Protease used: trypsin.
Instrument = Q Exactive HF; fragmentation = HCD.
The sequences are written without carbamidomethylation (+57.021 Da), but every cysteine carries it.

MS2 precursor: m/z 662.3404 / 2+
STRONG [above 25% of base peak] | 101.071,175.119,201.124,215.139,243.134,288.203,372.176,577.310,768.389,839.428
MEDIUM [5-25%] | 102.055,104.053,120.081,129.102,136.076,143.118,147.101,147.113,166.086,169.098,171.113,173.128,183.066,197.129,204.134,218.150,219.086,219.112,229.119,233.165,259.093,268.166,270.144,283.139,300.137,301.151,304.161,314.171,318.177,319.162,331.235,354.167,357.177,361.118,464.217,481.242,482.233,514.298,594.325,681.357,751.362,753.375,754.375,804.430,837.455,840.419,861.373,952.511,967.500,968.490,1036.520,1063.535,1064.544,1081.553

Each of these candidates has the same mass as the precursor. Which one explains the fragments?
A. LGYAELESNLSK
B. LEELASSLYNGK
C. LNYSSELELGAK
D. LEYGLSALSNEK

Select B (LEELASSLYNGK).

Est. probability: 90%
Fragment ions:
- 147.11: y(1)
- 204.13: y(2)
- 318.18: y(3)
- 481.24: y(4)
- 594.33: y(5)
- 681.36: y(6)
- 768.39: y(7)
- 839.43: y(8)
- 952.51: y(9)
- 1081.55: y(10)
- 243.13: b(2)
- 372.18: b(3)
- 129.10: y(1)-H2O
- 301.15: y(3)-NH3
- 464.22: y(4)-NH3
- 751.36: y(7)-NH3
- 1063.54: y(10)-H2O
- 354.17: b(3)-H2O
- 215.14: a(2)
- 173.13: int(SL-CO)
- 201.12: int(SL)
- 259.09: int(EE)
- 314.17: int(ELA)
- 102.06: immonium E
- 136.08: immonium Y
- 1064.54: y(10)-H2O isotope